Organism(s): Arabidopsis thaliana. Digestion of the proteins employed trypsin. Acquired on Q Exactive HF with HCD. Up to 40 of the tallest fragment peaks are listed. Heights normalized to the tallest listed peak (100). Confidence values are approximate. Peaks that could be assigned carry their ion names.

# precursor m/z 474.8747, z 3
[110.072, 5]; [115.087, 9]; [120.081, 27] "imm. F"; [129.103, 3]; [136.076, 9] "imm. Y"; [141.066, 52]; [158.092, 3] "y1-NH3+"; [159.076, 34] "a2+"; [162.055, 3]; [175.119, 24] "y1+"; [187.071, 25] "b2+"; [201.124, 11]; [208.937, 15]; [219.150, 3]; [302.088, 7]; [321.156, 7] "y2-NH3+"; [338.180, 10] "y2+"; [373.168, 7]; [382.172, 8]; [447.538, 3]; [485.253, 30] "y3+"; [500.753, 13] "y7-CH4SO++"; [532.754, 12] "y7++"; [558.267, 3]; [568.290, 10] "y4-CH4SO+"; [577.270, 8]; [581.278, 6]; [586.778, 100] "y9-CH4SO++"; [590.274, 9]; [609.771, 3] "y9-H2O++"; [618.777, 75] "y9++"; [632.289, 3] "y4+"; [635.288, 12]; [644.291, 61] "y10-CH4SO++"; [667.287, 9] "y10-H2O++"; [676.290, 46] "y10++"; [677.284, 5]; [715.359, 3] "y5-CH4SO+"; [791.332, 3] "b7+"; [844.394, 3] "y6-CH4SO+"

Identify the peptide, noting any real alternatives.
ADGDREFM(ox)FYR
Certainty: very strong
Could also be: none found

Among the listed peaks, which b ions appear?
b2 and b7.

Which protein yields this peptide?
Probable fructokinase-1 (At2g31390, Q9SID0), residues 103 to 113.

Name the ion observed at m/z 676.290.
You are looking at y10++ at m/z 676.290, which corresponds to the last 10 residues (DGDREFMFYR), charge 2+.

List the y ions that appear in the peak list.
y1, y2, y3, y4, y7, y9 and y10.